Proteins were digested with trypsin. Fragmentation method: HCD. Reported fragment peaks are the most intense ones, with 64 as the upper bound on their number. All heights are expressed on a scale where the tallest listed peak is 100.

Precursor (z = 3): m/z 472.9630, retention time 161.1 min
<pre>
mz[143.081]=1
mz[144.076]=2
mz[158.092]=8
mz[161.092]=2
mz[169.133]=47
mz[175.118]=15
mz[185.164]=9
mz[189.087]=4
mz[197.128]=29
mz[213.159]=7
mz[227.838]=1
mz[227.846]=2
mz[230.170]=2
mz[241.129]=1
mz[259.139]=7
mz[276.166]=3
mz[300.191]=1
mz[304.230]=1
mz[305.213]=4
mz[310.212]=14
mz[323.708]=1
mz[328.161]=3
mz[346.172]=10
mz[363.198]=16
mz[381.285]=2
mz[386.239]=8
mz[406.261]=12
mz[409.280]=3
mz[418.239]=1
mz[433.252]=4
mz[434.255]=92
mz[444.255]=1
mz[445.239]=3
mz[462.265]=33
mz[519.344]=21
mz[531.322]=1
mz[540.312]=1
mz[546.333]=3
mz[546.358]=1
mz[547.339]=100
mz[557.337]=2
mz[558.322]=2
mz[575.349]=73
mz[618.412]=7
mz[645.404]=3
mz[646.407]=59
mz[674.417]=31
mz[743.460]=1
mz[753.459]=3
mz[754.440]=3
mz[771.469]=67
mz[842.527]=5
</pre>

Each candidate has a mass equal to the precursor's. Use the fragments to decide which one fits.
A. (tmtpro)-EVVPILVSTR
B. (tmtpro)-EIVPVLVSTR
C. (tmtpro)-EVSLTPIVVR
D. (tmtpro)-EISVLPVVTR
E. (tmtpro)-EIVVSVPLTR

B, sequence (tmtpro)-EIVPVLVSTR. Matched b and y ions per candidate: 7 for A, 13 for B, 2 for C, 4 for D and 7 for E.

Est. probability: 99%
Ion assignments: y1-17 = 158.092, internal ST-28 = 161.092, internal VP-28 = 169.133, y1 = 175.118, internal IV-28 = 185.164, internal ST = 189.087, internal VP = 197.128, internal IV = 213.159, y2-17 = 259.139, y2 = 276.166, internal LVS = 300.191, cleaved tag = 305.213, internal IVP = 310.212, y3-17 = 346.172, y3 = 363.198, y7^2 = 386.239, a1 = 406.261, internal IVPV = 409.280, b1 = 434.255, y4-18 = 444.255, y4-17 = 445.239, y4 = 462.265, a2 = 519.344, b2 = 547.339, y5-18 = 557.337, y5-17 = 558.322, y5 = 575.349, a3 = 618.412, b3 = 646.407, y6 = 674.417, b4 = 743.460, y7-18 = 753.459, y7-17 = 754.440, y7 = 771.469, b5 = 842.527